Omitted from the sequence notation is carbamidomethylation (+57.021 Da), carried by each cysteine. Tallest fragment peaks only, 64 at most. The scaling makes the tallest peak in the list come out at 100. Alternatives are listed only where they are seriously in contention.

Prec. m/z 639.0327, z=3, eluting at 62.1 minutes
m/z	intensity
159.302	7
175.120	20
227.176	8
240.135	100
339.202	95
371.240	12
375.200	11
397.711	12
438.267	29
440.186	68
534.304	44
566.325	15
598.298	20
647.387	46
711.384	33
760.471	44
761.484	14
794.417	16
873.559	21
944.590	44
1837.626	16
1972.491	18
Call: (+26.02)-VNVVQNNLALLIYLM(+15.99)R (90%)
PTMs: an acetaldehyde adduct on the N-terminus and oxidation on M15
Precursor error: +0.1 ppm
Measured neutral mass: 1914.076 Da
Peak labels: 175.120: y1, 227.176: internal LL, 240.135: b2, 339.202: b3, 371.240: y3-CH4SO, 438.267: b4, 534.304: y4-CH4SO, 566.325: b5, 598.298: y4, 647.387: y5-CH4SO, 711.384: y5, 760.471: y6-CH4SO, 794.417: b7, 873.559: y7-CH4SO, 944.590: y8-CH4SO

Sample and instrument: The specimen is from Homo sapiens. The sample: strain: Flp-In T-REx HEK293; material: cell lysate; genotype: stable expression of EGFP-CALCOCO1; treatment: bait: EGFP-CALCOCO1; extract: GFP immunoprecipitate. Proteolytic enzyme: trypsin. For these measurements the instrument was Q Exactive and fragmentation was done by HCD.